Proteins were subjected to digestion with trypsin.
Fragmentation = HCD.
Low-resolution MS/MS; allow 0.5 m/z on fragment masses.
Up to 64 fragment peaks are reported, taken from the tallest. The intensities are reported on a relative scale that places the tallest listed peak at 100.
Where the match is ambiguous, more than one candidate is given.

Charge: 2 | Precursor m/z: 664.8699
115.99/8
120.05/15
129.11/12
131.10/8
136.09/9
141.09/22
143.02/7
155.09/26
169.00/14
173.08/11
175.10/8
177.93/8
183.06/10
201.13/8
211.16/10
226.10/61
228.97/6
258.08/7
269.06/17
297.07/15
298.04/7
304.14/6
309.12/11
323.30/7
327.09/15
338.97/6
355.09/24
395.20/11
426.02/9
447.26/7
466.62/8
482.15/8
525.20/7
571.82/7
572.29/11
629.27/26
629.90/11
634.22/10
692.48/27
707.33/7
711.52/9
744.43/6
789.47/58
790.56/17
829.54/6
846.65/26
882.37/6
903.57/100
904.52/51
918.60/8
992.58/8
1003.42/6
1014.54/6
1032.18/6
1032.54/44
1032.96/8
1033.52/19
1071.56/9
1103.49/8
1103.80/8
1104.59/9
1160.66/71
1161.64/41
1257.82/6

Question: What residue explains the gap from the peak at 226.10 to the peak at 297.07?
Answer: The gap is 70.97, which matches alanine (A), residue mass 71.04.

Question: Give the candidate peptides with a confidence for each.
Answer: APGAEGGPPLRPLP
Confidence: 0.99

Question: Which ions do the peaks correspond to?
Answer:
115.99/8 [y1]
120.05/15 [unassigned]
129.11/12 [unassigned]
131.10/8 [unassigned]
136.09/9 [unassigned]
141.09/22 [a2]
143.02/7 [unassigned]
155.09/26 [unassigned]
169.00/14 [b2]
173.08/11 [unassigned]
175.10/8 [unassigned]
177.93/8 [unassigned]
183.06/10 [unassigned]
201.13/8 [unassigned]
211.16/10 [y2-H2O]
226.10/61 [b3]
228.97/6 [unassigned]
258.08/7 [unassigned]
269.06/17 [a4]
297.07/15 [b4]
298.04/7 [unassigned]
304.14/6 [unassigned]
309.12/11 [y3-NH3]
323.30/7 [unassigned]
327.09/15 [unassigned]
338.97/6 [unassigned]
355.09/24 [unassigned]
395.20/11 [y7(2+)]
426.02/9 [unassigned]
447.26/7 [unassigned]
466.62/8 [unassigned]
482.15/8 [y4]
525.20/7 [unassigned]
571.82/7 [y12-H2O(2+)]
572.29/11 [unassigned]
629.27/26 [y13(2+)]
629.90/11 [unassigned]
634.22/10 [unassigned]
692.48/27 [y6]
707.33/7 [unassigned]
711.52/9 [unassigned]
744.43/6 [unassigned]
789.47/58 [y7]
790.56/17 [y7 13C]
829.54/6 [unassigned]
846.65/26 [y8]
882.37/6 [unassigned]
903.57/100 [y9]
904.52/51 [y9 13C]
918.60/8 [unassigned]
992.58/8 [unassigned]
1003.42/6 [b11]
1014.54/6 [y10-H2O]
1032.18/6 [unassigned]
1032.54/44 [y10]
1032.96/8 [unassigned]
1033.52/19 [unassigned]
1071.56/9 [unassigned]
1103.49/8 [y11]
1103.80/8 [unassigned]
1104.59/9 [unassigned]
1160.66/71 [y12]
1161.64/41 [y12 13C]
1257.82/6 [y13]

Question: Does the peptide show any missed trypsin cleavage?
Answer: No missed cleavages.

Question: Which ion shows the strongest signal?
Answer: The identity of the m/z 903.57 peak is y9: the last 9 residues (GGPPLRPLP), charge 1+.

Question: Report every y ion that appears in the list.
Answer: y1, y4, y6, y7, y8, y9, y10, y11, y12 and y13.